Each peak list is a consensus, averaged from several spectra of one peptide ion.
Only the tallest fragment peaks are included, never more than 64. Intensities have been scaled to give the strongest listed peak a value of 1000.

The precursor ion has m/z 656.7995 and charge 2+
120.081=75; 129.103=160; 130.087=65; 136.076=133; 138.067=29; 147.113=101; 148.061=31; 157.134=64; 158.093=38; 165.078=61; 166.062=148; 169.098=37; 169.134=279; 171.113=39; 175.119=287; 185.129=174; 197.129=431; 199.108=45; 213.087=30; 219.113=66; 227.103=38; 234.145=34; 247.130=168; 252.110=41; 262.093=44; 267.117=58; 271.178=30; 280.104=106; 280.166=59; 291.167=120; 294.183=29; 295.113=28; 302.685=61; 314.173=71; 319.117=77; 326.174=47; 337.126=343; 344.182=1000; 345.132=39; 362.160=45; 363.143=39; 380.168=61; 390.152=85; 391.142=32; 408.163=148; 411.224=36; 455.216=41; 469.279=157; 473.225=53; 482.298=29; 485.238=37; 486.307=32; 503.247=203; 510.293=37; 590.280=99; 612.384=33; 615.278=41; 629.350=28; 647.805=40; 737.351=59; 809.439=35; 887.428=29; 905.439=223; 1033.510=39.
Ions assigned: y1 +K 147.113; y2 +S 234.145; y3 +G 291.167; y5 +PD 503.247; y6 +S 590.280; y7 +F 737.351; y9 +PA 905.439; b1 +[Formyl]-H 166.062; b2 +N 280.104; b3 +G 337.126; b4 +A 408.163; y1-H2O 129.103; y1-NH3 130.087; y5-H2O 485.238; y9-H2O 887.428; b2-H2O 262.093; b3-H2O 319.117; b4-H2O 390.152; a1 138.067; a2 252.110; a4 380.168; internal PAFSPD 615.278; Imm-F 120.081
Suggested sequence: [Formyl]-HNGAPAFSPDGSK (99%)
Modifications: formylation on the N-terminus
Elemental formula: C56H81N17O20
Theoretical neutral mass: 1311.5844 Da
Bonds covered: 10 of 12
Organism: Escherichia coli

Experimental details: Sampled organism(s): Escherichia coli. Fragmentation | HCD.